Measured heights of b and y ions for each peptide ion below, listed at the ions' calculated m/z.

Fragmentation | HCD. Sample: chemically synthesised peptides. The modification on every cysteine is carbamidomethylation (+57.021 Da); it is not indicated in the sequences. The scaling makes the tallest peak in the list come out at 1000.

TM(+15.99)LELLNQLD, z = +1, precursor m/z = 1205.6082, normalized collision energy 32
  491.217,1000 (b4)
  604.301,650 (b5)
  249.090,620 (b2)
  362.174,490 (b3)
  717.385,250 (b6)
  959.487,200 (b8)
  831.428,100 (b7)
  375.187,80 (y3)
  602.314,80 (y5)

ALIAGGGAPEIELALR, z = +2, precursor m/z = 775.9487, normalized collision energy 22
  940.546,1000 (y8)
  1182.648,580 (y12)
  611.351,550 (b8)
  298.213,390 (b3)
  683.888,350 (y14²⁺)
  1253.685,340 (y13)
  369.250,280 (b4)
  627.346,250 (y13²⁺)
  1125.626,240 (y11)
  185.128,180 (b2)
  1068.605,170 (y10)
  426.271,120 (b5)
  540.314,110 (b7)
  1011.583,110 (y9)
  483.293,90 (b6)
  359.240,50 (y3)
  601.367,50 (y5)
  288.203,40 (y2)
  591.828,40 (y12²⁺)
  175.119,30 (y1)
  470.777,30 (y8²⁺)
  472.324,30 (y4)
  714.451,20 (y6)
  740.430,20 (y15²⁺)
  950.531,20 (b11)
  1079.573,20 (b12)
  1192.657,20 (b13)
  1366.769,20 (y14)
  1376.778,20 (b15)
  837.446,10 (b10)
  1263.694,10 (b14)

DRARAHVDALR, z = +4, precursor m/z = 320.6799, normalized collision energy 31
  354.188,1000 (b6²⁺)
  474.267,630 (y4)
  359.240,500 (y3)
  175.119,330 (y1)
  288.203,170 (y2)
  250.140,160 (b4²⁺)
  461.236,130 (b8²⁺)
  236.461,120 (b6³⁺)
  285.659,120 (b5²⁺)
  570.311,110 (b5)
  307.827,100 (b8³⁺)
  403.723,60 (b7²⁺)
  573.336,50 (y5)
  272.135,20 (b2)
  496.755,20 (b9²⁺)
  269.484,10 (b7³⁺)

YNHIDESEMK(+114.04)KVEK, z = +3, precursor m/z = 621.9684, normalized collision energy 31
  793.896,1000 (y12²⁺)
  147.113,640 (y1)
  725.366,600 (y11²⁺)
  415.172,530 (b3)
  668.824,400 (y10²⁺)
  850.917,370 (y13²⁺)
  876.497,320 (y6)
  745.457,290 (y5)
  859.396,230 (b13²⁺)
  276.155,220 (y2)
  546.790,200 (y8²⁺)
  278.114,180 (b2)
  503.319,160 (y4)
  643.283,150 (b5)
  988.401,150 (b8)
  438.752,140 (y6²⁺)

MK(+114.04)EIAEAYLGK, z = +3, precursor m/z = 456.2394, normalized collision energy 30
  551.319,1000 (y5)
  204.134,930 (y2)
  317.218,810 (y3)
  680.361,740 (y6)
  480.282,640 (y4)
  616.312,500 (b4)
  503.228,490 (b3)
  687.349,430 (b5)
  751.398,350 (y7)
  816.392,190 (b6)
  147.113,180 (y1)
  374.186,160 (b2)
  887.429,80 (b7)
  618.335,60 (y10²⁺)
  240.644,50 (y4²⁺)
  276.163,40 (y5²⁺)
  864.483,40 (y8)
  993.525,40 (y9)
  252.118,30 (b3²⁺)
  344.178,20 (b5²⁺)
  408.700,20 (b6²⁺)
  1050.492,20 (b8)

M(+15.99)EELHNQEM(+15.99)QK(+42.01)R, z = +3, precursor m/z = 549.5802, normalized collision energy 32
  473.283,1000 (y3)
  620.318,770 (y4)
  564.764,690 (y8²⁺)
  621.306,600 (y9²⁺)
  175.119,500 (y1)
  749.361,500 (y5)
  750.349,500 (y11²⁺)
  345.224,450 (y2)
  991.463,420 (y7)
  685.828,340 (y10²⁺)
  277.085,270 (b2)
  877.420,260 (y6)
  406.128,220 (b3)
  519.212,210 (b4)
  496.235,140 (y7²⁺)
  310.663,110 (y4²⁺)
  385.661,100 (b6²⁺)
  449.690,80 (b7²⁺)
  770.314,80 (b6)
  439.213,70 (y6²⁺)
  656.271,70 (b5)
  898.372,60 (b7)

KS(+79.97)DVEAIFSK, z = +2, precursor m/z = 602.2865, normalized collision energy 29
  381.213,1000 (y3)
  234.145,954 (y2)
  147.113,455 (y1)
  908.472,409 (y8)
  823.360,364 (b7)
  694.377,318 (y6)
  1075.471,303 (y9)
  565.334,273 (y5)
  793.445,273 (y7)
  710.276,227 (b6)
  494.297,197 (y4)
  970.428,136 (b8)
  296.101,106 (b2)
  639.239,76 (b5)
  411.128,61 (b3)
  1057.460,61 (b9)
  510.196,30 (b4)

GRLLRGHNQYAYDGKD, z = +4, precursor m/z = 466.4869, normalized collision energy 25
  516.794,1000 (b9²⁺)
  344.865,912 (b9³⁺)
  633.844,794 (b11²⁺)
  597.251,529 (y5)
  399.220,412 (b10³⁺)
  598.326,382 (b10²⁺)
  668.289,382 (y6)
  422.899,323 (b11³⁺)
  134.045,294 (y1)
  319.161,265 (y3)
  434.188,265 (y4)
  452.765,265 (b8²⁺)
  515.595,177 (b13³⁺)
  395.743,147 (b7²⁺)
  831.352,147 (y7)
  262.140,118 (y2)
  299.129,88 (y5²⁺)
  302.179,59 (b8³⁺)
  416.180,59 (y7²⁺)
  715.376,29 (b12²⁺)

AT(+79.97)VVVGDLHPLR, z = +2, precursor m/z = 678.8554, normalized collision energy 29
  807.447,1000 (y7)
  906.516,920 (y8)
  385.256,450 (y3)
  1005.584,410 (y9)
  635.399,260 (y5)
  522.315,210 (y4)
  750.426,150 (y6)
  503.296,130 (y9²⁺)
  453.761,120 (y8²⁺)
  451.195,110 (b4)
  552.830,80 (y10²⁺)
  175.119,70 (y1)
  1104.652,50 (y10)
  352.127,40 (b3)
  404.227,40 (y7²⁺)
  253.058,30 (b2)
  972.455,20 (b9)
  288.203,10 (y2)

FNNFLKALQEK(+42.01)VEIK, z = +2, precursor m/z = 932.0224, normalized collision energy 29
  1099.636,1000 (y9)
  1227.731,690 (y10)
  260.197,480 (y2)
  1028.599,460 (y8)
  376.162,440 (b3)
  523.230,440 (b4)
  262.119,420 (b2)
  915.515,340 (y7)
  1340.815,340 (y11)
  389.239,290 (y3)
  801.467,270 (y13²⁺)
  636.314,260 (b5)
  688.372,260 (b11²⁺)
  835.446,250 (b7)
  948.530,250 (b8)
  147.113,210 (y1)
  488.308,190 (y4)
  658.413,190 (y5)
  1603.848,180 (b13)
  787.456,160 (y6)
  802.428,150 (b13²⁺)
  858.488,140 (y14²⁺)
  1076.589,140 (b9)
  1474.805,130 (b12)
  744.445,120 (y12²⁺)
  1205.631,120 (b10)
  764.409,110 (b6)
  614.369,100 (y10²⁺)
  1375.737,100 (b11)
  737.906,50 (b12²⁺)
  1487.883,50 (y12)

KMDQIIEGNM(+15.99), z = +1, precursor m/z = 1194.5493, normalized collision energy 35
  616.312,1000 (b5)
  729.396,710 (b6)
  858.439,440 (b7)
  503.228,270 (b4)
  375.170,230 (b3)
  1029.503,170 (b9)
  166.053,150 (y1)
  915.460,140 (b8)
  579.244,120 (y5)
  280.096,90 (y2)
  337.118,80 (y3)
  260.143,70 (b2)
  466.160,70 (y4)
  692.328,60 (y6)